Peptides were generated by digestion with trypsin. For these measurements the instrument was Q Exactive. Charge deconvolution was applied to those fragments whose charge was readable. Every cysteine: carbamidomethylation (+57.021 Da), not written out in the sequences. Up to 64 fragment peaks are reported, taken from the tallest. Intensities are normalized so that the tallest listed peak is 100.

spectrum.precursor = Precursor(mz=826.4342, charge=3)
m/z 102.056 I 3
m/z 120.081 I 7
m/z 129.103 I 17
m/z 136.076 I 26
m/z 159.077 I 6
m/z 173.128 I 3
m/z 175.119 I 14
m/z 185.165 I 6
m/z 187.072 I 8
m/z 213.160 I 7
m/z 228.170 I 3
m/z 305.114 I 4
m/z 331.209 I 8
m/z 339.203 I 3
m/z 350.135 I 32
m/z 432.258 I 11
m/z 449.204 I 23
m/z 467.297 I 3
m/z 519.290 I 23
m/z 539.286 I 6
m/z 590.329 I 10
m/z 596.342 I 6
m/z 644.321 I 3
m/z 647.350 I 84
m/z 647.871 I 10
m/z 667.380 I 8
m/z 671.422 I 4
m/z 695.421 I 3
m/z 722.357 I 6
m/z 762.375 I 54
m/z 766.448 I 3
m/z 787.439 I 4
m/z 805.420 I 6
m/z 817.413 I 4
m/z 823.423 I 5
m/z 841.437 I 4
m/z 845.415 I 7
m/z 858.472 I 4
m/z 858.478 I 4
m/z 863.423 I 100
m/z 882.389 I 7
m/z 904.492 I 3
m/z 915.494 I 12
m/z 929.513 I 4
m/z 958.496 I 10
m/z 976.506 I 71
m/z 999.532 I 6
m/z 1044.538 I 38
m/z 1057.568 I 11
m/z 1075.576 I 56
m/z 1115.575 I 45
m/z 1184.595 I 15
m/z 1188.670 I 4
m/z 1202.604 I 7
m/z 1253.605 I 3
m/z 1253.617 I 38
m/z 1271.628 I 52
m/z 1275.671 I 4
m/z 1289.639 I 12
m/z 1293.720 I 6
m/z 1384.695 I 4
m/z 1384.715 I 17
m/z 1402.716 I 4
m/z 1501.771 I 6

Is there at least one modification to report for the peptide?
No, none to report.

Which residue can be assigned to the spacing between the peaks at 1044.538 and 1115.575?
Observed 71.037, residue mass 71.037, matched to alanine (A).

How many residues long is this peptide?
Number of residues: 24.

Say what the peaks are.
imm(E) 102.056
imm(Y) 136.076
a2 159.077
y1 175.119
int. IV-CO 185.165
b2 187.072
int. IV 213.160
int. VK 228.170
y3 331.209
int. PLQ 339.203
b3 350.135
y4 432.258
b4 449.204
int. KPLQ 467.297
y5 519.290
int. PLQEA 539.286
y6 590.329
y7 647.350
y8 762.375
b7 787.439
y9-H2O 845.415
b16^2 858.472
y9 863.423
b8 915.494
y10-H2O 958.496
y10 976.506
b9 1044.538
y11-H2O 1057.568
y11 1075.576
b10 1115.575
b11-H2O 1184.595
y12 1188.670
b11 1202.604
b12-H2O 1271.628
b12 1289.639
b13-H2O 1384.715
b13 1402.716

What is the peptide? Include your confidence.
DAYVKPLQEASSIVLTDGASTGVR, probability 99%

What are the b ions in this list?
b2, b3, b4, b7, b8, b9, b10, b11, b12, b13 and b16.

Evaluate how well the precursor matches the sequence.
The m/z calculates to 826.4343, so the error is -0.1 ppm.

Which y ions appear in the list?
y1, y3, y4, y5, y6, y7, y8, y9, y10, y11 and y12.

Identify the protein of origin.
Alanine aminotransferase, putative (TB927.1.3950, Q4GYI2), residues 210 to 233.